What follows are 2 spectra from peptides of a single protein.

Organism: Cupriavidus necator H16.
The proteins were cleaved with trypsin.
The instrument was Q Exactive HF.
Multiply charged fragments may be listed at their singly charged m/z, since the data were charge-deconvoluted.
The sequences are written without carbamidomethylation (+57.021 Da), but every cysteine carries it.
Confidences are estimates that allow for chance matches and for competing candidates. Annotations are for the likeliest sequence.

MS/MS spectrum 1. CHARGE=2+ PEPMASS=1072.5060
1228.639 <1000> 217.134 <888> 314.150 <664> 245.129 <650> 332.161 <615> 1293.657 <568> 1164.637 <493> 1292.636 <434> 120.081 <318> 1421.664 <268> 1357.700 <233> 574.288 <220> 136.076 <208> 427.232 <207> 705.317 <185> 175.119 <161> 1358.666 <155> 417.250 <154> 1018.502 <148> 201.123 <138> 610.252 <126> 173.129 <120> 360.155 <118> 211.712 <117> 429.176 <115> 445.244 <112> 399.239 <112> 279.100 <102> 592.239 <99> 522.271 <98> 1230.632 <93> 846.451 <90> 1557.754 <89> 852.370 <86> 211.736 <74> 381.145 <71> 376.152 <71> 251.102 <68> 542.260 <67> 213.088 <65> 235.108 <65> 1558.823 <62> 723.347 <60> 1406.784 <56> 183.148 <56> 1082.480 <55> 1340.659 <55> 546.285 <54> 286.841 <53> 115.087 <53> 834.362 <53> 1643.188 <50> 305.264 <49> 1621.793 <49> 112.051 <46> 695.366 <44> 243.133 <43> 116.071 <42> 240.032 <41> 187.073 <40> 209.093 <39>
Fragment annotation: 175.119 is y1 +R, 522.271 is y4 +SM[+15.9949]L, 1082.480 is y9, 1292.636 is y11 +PL, 1421.664 is y12 +E, 1621.793 is y14 +SI, 279.100 is b2 +YD, 376.152 is b3 +P, 610.252 is b5 +FS, 723.347 is b6 +I, 852.370 is b7 +E, 846.451 is y7-CH4SO, 1018.502 is y9-CH4SO, 1228.639 is y11-CH4SO, 592.239 is b5-H2O, 705.317 is b6-H2O, 834.362 is b7-H2O, 251.102 is a2, 314.150 is int(PFS-H2O), 332.161 is int(PFS), 360.155 is int(DPF), 445.244 is int(PFSI), 574.288 is int(PFSIE), 120.081 is immonium F, 136.076 is immonium Y
Candidates, best first: {"YDPFSIEPLGDM[+15.9949]LQSM[+15.9949]LR": "confident"}

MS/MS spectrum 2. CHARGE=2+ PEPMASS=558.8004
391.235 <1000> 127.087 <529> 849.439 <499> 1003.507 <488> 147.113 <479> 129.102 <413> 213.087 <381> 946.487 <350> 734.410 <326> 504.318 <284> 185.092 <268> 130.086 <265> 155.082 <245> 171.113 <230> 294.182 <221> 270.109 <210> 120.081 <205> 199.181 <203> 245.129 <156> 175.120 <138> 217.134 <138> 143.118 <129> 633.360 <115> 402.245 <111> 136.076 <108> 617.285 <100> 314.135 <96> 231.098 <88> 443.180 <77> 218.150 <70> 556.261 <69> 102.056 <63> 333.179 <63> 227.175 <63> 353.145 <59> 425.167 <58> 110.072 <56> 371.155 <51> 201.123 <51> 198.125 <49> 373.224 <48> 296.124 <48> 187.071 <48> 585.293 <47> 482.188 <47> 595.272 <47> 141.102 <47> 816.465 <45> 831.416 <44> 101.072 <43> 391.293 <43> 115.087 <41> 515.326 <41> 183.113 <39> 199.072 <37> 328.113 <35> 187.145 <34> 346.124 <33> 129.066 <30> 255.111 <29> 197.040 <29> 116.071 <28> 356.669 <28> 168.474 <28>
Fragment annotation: 147.113 is y1 +K, 294.182 is y2 +F, 391.235 is y3 +P, 504.318 is y4 +L, 633.360 is y5 +E, 734.410 is y6 +T, 849.439 is y7 +D, 946.487 is y8 +P, 1003.507 is y9 +G, 171.113 is b2 +IG, 129.102 is y1-H2O, 130.086 is y1-NH3, 373.224 is y3-H2O, 831.416 is y7-H2O, 595.272 is b6-H2O, 143.118 is a2, 127.087 is int(GP-CO), 155.082 is int(GP), 185.092 is int(PD-CO), 213.087 is int(PD), 217.134 is int(PF-CO), 231.098 is int(TE), 245.129 is int(PF), 270.109 is int(GPD), 296.124 is int(PDT-H2O), 314.135 is int(PDT), 328.113 is int(DTE-H2O), 346.124 is int(DTE), 371.155 is int(GPDT), 443.180 is int(PDTE), 556.261 is int(PDTEL), 102.056 is immonium E, 120.081 is immonium F
Candidates, best first: {"IGPDTELPFK": "confident"}

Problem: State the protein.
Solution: Hsp20/alpha crystallin family protein (ibpA3, Q0KA57).

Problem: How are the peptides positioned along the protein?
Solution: YDPFSIEPLGDMLQSMLR (7-24), IGPDTELPFK (28-37).

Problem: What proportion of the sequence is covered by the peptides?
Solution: 28/140 residues (20%).